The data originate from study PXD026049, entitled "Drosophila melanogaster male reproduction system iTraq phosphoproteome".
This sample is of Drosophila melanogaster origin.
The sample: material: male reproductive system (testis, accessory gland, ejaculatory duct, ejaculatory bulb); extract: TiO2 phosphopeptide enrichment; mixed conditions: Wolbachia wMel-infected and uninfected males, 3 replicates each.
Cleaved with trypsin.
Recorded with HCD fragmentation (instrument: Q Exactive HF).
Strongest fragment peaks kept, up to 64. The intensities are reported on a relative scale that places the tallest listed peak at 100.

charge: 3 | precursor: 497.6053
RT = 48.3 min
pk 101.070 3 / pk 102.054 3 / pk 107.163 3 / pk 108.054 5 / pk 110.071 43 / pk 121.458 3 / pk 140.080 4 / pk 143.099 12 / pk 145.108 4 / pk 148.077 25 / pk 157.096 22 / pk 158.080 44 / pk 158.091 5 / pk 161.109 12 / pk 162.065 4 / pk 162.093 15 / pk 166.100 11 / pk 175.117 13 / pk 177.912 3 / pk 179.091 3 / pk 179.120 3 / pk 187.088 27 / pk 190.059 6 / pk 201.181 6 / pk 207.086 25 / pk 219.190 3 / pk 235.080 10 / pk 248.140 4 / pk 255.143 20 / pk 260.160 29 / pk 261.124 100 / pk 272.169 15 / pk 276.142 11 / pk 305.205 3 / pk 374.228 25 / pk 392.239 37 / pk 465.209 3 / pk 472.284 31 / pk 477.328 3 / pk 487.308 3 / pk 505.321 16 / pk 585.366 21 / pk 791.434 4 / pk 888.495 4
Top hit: [iTRAQ8plex]-SIPS[Phospho]HLSIPR
Confidence in the match: near certain
Modified residues: an iTRAQ 8-plex tag on the N-terminus and phosphorylation on S4; Chemical formula: C56[13C]7H108N18[15N]O20P; Monoisotopic mass: 1489.7961 Da; Matched intensity: 33%
Interpreted peaks: 175.117 = y1, 272.169 = y2, 472.284 = y4, 585.366 = y5, 392.239 = b1, 505.321 = b2, 158.091 = y1-17, 255.143 = y2-17, 888.495 = y8-98, 487.308 = b2-18, 477.328 = a2, 110.071 = Imm-H